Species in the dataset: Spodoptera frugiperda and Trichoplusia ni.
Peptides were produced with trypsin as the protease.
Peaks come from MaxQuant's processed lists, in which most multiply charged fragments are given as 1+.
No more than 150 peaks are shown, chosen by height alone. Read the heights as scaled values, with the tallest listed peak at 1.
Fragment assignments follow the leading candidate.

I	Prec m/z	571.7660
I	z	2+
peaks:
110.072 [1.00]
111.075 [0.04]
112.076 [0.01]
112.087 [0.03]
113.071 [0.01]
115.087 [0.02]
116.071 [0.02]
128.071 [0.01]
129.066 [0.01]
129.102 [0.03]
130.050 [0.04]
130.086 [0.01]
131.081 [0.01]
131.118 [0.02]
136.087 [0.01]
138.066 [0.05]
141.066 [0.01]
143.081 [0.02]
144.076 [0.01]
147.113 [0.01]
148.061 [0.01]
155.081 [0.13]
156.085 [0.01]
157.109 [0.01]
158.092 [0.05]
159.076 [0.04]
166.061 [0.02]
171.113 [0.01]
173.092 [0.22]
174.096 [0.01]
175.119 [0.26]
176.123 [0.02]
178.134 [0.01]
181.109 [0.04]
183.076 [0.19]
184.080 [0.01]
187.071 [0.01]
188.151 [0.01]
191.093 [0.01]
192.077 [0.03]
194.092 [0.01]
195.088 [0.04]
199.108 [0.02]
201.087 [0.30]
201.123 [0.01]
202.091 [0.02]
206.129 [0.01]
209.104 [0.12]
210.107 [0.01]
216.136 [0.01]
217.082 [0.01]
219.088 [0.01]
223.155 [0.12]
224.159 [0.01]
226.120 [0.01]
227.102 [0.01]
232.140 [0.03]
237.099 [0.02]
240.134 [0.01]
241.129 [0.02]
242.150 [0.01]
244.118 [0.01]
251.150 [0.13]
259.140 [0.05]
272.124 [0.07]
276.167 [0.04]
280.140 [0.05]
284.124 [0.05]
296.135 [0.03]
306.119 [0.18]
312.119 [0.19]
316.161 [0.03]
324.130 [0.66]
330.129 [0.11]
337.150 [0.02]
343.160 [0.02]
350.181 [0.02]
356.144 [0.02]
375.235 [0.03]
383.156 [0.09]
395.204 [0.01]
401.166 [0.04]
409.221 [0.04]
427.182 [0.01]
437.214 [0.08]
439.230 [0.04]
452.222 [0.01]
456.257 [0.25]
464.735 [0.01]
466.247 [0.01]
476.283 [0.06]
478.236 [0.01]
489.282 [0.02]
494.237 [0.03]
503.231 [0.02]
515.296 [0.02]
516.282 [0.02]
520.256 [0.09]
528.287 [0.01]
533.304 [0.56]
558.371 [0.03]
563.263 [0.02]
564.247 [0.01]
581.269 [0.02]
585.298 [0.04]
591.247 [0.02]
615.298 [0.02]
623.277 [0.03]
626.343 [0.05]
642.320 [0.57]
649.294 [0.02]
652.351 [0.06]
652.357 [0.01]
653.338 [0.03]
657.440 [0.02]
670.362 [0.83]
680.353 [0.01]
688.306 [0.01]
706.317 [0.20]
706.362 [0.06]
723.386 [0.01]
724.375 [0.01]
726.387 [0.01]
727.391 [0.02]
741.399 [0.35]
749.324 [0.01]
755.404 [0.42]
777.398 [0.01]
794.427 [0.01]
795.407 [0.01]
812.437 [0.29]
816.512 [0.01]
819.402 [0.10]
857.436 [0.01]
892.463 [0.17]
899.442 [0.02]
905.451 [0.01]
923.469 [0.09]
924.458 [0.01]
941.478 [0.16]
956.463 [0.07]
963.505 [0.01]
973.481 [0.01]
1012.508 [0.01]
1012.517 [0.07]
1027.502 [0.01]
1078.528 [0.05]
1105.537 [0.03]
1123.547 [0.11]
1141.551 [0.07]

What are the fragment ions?
- 175.119: y1
- 520.256: y4
- 649.294: y5
- 706.317: y6
- 819.402: y7
- 956.463: y8
- 1027.502: y9
- 187.071: b2
- 324.130: b3
- 437.214: b4
- 494.237: b5
- 623.277: b6
- 157.109: y1-H2O
- 158.092: y1-NH3
- 456.257: y4-CH4SO
- 503.231: y4-NH3
- 585.298: y5-CH4SO
- 642.320: y6-CH4SO
- 688.306: y6-H2O
- 755.404: y7-CH4SO
- 892.463: y8-CH4SO
- 963.505: y9-CH4SO
- 306.119: b3-H2O
- 159.076: a2
- 296.135: a3
- 409.221: a4
- 284.124: int GEP
- 110.072: immonium H
- 112.087: immonium R-NH3
- 111.075: immonium H M+1
- 176.123: y1 M+1

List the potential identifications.
DAHLGEPTM[+15.9949]R (probable, 95%)

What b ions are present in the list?
b2, b3, b4, b5 and b6.

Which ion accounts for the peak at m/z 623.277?
It is b6 at m/z 623.277: the first 6 residues (DAHLGE), charge 1+.